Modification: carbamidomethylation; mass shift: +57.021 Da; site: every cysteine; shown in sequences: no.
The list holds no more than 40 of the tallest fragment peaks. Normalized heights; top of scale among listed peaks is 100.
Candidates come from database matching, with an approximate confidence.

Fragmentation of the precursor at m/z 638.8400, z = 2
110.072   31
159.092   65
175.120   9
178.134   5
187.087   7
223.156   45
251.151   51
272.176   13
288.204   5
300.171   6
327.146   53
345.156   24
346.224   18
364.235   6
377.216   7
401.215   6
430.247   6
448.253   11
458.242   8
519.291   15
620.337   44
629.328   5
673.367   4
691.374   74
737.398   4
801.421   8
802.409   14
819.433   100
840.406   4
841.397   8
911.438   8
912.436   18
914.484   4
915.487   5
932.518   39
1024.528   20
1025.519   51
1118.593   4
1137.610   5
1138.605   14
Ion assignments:
* 175.120 = y1 +R
* 377.216 = y3 +TT
* 448.253 = y4 +A
* 519.291 = y5 +A
* 620.337 = y6 +T
* 691.374 = y7 +A
* 819.433 = y8 +Q
* 932.518 = y9 +L
* 1118.593 = y10 +W
* 345.156 = b3 +GTW
* 458.242 = b4 +L
* 430.247 = y4-H2O
* 673.367 = y7-H2O
* 801.421 = y8-H2O
* 802.409 = y8-NH3
* 401.215 = y8-H2O²⁺
* 915.487 = y9-NH3
* 327.146 = b3-H2O
* 272.176 = internal WL-CO
* 300.171 = internal WL
* 159.092 = imm. W
Putative peptide: GTWLQATAATTR (firm)
PTMs: none
Chemical formula: C55H89N17O18
Theoretical neutral mass: 1275.6571 Da
Error: +6.5 ppm
Backbone bonds with an ion: 9 of 11
Residues the ladder does not order: G1-T2

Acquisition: The sample derives from Homo sapiens. Fragmentation by HCD.